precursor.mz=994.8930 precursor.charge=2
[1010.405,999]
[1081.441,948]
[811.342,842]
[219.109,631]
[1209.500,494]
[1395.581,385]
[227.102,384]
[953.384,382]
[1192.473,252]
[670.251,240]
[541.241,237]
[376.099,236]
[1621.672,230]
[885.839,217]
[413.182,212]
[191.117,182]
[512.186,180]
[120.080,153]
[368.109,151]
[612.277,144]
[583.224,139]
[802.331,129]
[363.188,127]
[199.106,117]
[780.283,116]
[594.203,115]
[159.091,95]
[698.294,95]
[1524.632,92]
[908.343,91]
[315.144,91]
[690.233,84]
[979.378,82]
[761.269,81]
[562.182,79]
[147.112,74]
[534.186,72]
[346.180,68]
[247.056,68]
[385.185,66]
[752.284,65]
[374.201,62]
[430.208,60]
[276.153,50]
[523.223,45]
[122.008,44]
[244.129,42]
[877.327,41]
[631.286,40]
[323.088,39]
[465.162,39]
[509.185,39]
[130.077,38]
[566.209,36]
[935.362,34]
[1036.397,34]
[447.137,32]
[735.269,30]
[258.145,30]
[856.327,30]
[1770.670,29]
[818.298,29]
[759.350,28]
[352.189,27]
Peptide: FAC(mmts)PEWQAGPWSAC(mmts)SEK (99%)
Mods: methylthio (MMTS) blocking on C3 and methylthio (MMTS) blocking on C14
Theoretical neutral mass: 1987.7725 Da
Explained intensity: 91%
Bond coverage: 15 of 16
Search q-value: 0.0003
Observed mass: 1987.771 Da
Order taken from the database: F1-A2
Ions assigned: F immonium 120.080; y1 147.112; W immonium 159.091; a2 191.117; internal PE-28 199.106; b2 219.109; internal PE 227.102; internal C(mmts)P 247.056; y2-18 258.145; y2 276.153; internal WQ 315.144; y3 363.188; b3 368.109; internal C(mmts)PE 376.099; internal PEW 413.182; internal AC(mmts)PE 447.137; b4 465.162; y4 512.186; internal PEWQ 541.241; internal C(mmts)PEW 562.182; a5 566.209; y5 583.224; b5 594.203; internal PEWQA 612.277; y6 670.251; y12^2 698.294; a6 752.284; b6 780.283; y14-18^2 802.331; y14^2 811.342; y7 856.327; y15-17^2 877.327; y15^2 885.839; b7 908.343; y8 953.384; b8 979.378; y9 1010.405; b9 1036.397; y10 1081.441; y11-17 1192.473; y11 1209.500; y12 1395.581; y13 1524.632; y14 1621.672; y15 1770.670

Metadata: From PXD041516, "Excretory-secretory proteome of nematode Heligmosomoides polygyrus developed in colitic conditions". The sample is from Heligmosomoides polygyrus bakeri. enzyme=trypsin. Instrument = LTQ Orbitrap Elite.